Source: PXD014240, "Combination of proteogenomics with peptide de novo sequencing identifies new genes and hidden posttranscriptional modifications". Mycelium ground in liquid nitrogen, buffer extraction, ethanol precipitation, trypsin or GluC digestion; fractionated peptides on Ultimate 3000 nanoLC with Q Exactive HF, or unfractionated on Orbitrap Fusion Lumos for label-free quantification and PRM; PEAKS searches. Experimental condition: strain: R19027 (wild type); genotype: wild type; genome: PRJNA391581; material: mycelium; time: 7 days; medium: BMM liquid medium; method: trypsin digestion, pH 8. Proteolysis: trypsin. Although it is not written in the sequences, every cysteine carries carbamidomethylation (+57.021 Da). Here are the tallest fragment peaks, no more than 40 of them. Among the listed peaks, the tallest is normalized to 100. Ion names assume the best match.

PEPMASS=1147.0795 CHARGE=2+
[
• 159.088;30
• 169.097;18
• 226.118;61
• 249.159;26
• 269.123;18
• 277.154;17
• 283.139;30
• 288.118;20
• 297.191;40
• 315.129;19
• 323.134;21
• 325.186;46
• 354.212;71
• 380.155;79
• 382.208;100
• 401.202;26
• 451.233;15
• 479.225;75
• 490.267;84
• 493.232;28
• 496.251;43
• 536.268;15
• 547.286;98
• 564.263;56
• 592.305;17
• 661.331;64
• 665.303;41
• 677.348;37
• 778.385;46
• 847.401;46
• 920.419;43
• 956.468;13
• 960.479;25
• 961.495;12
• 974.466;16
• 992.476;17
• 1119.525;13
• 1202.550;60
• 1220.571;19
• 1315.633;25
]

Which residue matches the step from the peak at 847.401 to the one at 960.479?
A difference of 113.078 is observed; it matches leucine or isoleucine (L/I), residue mass 113.084.

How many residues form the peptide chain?
21 residues in total.

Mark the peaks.
490.267 [y5+], 547.286 [y6+ +G], 661.331 [y7+ +N], 847.401 [y8+ +W], 960.479 [y9+ +L], 277.154 [b2+ +LY], 493.232 [b4+ +TD], 564.263 [b5+ +A], 677.348 [b6+ +I], 920.419 [b8+ +NE], 1119.525 [b10+ +AQ], 1220.571 [b11+ +T], 1202.550 [b11-H2O+], 1315.633 [b12-H2O+], 249.159 [a2+], 536.268 [a5+], 169.097 [PA internal], 226.118 [GPA internal], 269.123 [NGP internal], 283.139 [GPAG internal], 288.118 [TDA internal], 315.129 [NEA internal], 325.186 [PAGV internal], 401.202 [TDAI internal]

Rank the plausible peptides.
LYTDAINEAQTILWNGPAGVF 99%

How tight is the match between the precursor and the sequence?
The deviation from the calculated m/z of 1147.0786 is +0.8 ppm.

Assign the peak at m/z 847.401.
Ion: y8+. m/z: 847.401. Corresponds to the last 8 residues (WNGPAGVF), charge 1+.